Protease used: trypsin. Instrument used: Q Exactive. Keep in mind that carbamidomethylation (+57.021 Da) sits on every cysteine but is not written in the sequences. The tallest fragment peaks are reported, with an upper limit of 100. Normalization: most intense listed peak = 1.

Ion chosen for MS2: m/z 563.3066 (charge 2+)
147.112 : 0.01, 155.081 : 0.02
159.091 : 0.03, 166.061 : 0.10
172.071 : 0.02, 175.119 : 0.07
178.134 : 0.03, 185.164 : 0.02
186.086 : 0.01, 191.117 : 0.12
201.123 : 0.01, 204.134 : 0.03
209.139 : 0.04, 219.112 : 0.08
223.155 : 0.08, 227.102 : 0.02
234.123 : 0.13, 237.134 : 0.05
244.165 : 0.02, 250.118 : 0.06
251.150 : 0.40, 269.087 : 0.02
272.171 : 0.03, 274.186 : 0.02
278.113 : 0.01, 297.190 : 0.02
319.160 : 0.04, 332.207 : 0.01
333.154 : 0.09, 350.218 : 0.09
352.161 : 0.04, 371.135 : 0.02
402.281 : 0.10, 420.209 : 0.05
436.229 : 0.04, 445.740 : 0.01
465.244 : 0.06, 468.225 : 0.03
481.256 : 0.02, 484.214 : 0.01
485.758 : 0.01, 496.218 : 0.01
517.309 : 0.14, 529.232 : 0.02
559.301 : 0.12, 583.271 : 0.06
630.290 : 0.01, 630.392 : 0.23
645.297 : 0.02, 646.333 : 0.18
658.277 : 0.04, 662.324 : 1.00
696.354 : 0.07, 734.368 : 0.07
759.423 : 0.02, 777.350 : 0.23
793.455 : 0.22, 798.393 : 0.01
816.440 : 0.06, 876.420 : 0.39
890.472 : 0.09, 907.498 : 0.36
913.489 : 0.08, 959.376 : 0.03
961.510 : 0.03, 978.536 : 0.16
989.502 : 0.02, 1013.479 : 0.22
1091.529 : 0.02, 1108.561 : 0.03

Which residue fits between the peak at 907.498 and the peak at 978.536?
The gap is 71.038, which matches alanine (A), residue mass 71.037.

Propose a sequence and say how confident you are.
FANYIDKVR
Conf.: secure, 99%
Other possibilities: none

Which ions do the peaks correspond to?
175.119 [y1] | 191.117 [a2] | 219.112 [b2] | 274.186 [y2] | 333.154 [b3] | 402.281 [y3] | 445.740 [y7-NH3^2] | 468.225 [a4] | 481.256 [y8-NH3^2] | 496.218 [b4] | 517.309 [y4] | 630.392 [y5] | 793.455 [y6] | 890.472 [y7-NH3] | 907.498 [y7] | 961.510 [y8-NH3] | 978.536 [y8]

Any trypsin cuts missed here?
Missed cleavages: 1; C-terminal to K7.

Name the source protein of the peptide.
Vimentin (VIM, P08670), residues 114 to 122.